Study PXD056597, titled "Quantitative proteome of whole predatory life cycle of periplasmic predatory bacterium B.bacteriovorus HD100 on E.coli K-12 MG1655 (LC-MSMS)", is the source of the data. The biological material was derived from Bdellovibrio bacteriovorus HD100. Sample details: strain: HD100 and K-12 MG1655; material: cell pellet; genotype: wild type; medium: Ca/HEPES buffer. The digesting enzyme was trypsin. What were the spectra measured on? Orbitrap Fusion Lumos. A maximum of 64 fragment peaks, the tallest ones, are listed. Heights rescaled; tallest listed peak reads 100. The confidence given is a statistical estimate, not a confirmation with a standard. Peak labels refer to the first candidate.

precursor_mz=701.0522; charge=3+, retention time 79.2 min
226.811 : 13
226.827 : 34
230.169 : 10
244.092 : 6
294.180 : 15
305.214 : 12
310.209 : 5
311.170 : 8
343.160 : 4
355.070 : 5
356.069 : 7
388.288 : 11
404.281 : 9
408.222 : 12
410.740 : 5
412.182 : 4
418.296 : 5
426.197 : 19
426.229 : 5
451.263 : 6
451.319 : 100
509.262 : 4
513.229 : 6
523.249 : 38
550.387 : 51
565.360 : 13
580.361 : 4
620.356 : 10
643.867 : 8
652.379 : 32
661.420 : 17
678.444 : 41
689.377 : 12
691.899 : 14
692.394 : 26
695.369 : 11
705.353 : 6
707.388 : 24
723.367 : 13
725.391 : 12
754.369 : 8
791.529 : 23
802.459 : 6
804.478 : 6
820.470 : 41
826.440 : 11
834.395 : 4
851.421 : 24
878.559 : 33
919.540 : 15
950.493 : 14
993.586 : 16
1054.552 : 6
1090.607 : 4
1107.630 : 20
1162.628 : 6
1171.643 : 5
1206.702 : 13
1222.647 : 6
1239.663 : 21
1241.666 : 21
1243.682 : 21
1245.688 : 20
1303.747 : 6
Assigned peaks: y1 +K(tmtpro) = 451.32, y2 +N = 565.36, y3 +C(cam) = 725.39, y4 +T = 826.44, y6 +DL = 1054.55, b1 +(tmtpro)-V = 404.28, b3 +TD = 620.36, b4 +S = 707.39, b5 +L = 820.47, b6 +V = 919.54, b8 +QD = 1162.63, b4-H2O = 689.38, b5-H2O = 802.46, precursor-NH3³⁺ = 695.37, int(VQD) = 343.16, cleaved tag = 305.21
Possible identities:
1. (tmtpro)-VTDSLVQDLTC(cam)NK(tmtpro) 0.99
Modified residues: a TMTpro tag on the N-terminus, carbamidomethylation on C11 and a TMTpro tag on K13; Molecular formula: C77[13C]14H155N19[15N]4O30S; Theoretical neutral mass: 2100.1382 Da; Precursor error: -1.6 ppm; Share of listed intensity explained: 30%; Backbone bonds with an ion: 11 of 12; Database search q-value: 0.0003; Order taken from the database: T2-D3